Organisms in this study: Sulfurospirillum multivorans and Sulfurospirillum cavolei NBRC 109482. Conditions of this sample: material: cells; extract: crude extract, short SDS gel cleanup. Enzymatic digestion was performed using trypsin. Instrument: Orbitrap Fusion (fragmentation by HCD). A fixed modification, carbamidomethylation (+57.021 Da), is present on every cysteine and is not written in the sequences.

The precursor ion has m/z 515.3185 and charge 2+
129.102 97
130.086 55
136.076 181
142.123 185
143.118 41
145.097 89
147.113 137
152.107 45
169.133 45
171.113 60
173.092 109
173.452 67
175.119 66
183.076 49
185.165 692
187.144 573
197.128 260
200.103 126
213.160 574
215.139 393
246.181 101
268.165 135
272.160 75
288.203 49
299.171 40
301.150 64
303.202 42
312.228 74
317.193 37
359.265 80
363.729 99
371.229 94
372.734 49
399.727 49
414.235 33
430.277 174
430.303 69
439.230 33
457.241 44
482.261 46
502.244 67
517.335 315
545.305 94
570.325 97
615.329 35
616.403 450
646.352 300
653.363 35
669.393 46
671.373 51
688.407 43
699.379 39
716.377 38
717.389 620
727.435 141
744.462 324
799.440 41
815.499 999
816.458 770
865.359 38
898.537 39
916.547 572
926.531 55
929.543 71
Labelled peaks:
* 147.113 = y(1)+
* 246.181 = y(2)+
* 359.265 = y(3)+
* 430.303 = y(4)+
* 517.335 = y(5)+
* 616.403 = y(6)+
* 744.462 = y(7)+
* 372.734 = y(7)++
* 815.499 = y(8)+
* 916.547 = y(9)+
* 215.139 = b(2)+
* 414.235 = b(4)+
* 671.373 = b(7)+
* 129.102 = y(1)-H2O+
* 130.086 = y(1)-NH3+
* 727.435 = y(7)-NH3+
* 363.729 = y(7)-H2O++
* 898.537 = y(9)-H2O+
* 197.128 = b(2)-H2O+
* 268.165 = b(3)-H2O+
* 653.363 = b(7)-H2O+
* 187.144 = a(2)+
* 145.097 = TA-CO internal
* 173.092 = TA internal
* 185.165 = LV-CO internal
* 200.103 = AQ internal
* 213.160 = LV internal
* 272.160 = SAL internal
* 299.171 = AQV internal
* 301.150 = TAQ internal
* 371.229 = VSAL internal
Match: ITAQVSALVK
Reliability: 99%
Also possible: none
Mods: none
Monoisotopic mass: 1028.6230 Da
Precursor error: -0.5 ppm
Intensity explained: 65%
Bond coverage: 9 of 9
Protein match: LPP20 lipoprotein (SMUL_0398, A0AA86DYI5)
Position in protein: 103-112
Protein's organism: Sulfurospirillum multivorans
Observed mass: 1028.622 Da
Stretches of unproven order: none